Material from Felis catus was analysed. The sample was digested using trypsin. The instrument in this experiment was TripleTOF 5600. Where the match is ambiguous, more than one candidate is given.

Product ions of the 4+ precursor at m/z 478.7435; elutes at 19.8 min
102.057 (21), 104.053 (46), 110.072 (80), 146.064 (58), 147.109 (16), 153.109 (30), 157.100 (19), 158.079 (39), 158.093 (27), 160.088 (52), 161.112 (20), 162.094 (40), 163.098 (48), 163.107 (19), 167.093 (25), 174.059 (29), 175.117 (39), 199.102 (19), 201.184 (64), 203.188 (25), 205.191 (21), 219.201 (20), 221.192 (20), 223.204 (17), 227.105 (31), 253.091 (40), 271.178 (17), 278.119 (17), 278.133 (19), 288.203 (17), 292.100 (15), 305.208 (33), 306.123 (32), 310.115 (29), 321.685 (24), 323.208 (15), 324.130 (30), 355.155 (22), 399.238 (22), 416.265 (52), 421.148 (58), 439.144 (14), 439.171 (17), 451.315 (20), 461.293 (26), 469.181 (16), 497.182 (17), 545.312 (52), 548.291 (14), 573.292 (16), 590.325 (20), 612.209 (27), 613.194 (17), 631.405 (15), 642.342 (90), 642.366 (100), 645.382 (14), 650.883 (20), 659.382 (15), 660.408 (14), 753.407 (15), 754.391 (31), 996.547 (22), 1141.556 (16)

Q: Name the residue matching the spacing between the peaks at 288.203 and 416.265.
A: The gap is 128.062, which matches glutamine (Q), residue mass 128.059.

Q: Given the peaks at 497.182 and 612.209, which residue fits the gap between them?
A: A difference of 115.027 is observed; it matches aspartate (D), residue mass 115.027.

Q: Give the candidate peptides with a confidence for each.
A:
  [Acetyl]-MEGHDPK[iTRAQ8plex]EPEQLR (99%)

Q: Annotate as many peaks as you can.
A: immonium E (102.06), immonium M (104.05), immonium H (110.07), a1 (146.06), y1-NH3 (158.09), b1 (174.06), y1 (175.12), y2-NH3 (271.18), y2 (288.20), int. EGH-H2O (306.12), int. GHD (310.12), y5(2+) (321.69), int. EGH (324.13), y3-NH3 (399.24), y3 (416.27), b4 (497.18), y4 (545.31), b5 (612.21), y5 (642.37), y8(2+) (650.88), b7 (1141.56)

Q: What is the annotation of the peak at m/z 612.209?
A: Assignment for m/z 612.209: b5, i.e. the first 5 residues (MEGHD), charge 1+.

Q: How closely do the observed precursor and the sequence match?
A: Compared with the calculated m/z (478.7439), the error amounts to -0.7 ppm.

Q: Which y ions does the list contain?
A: y1, y2, y3, y4, y5 and y8.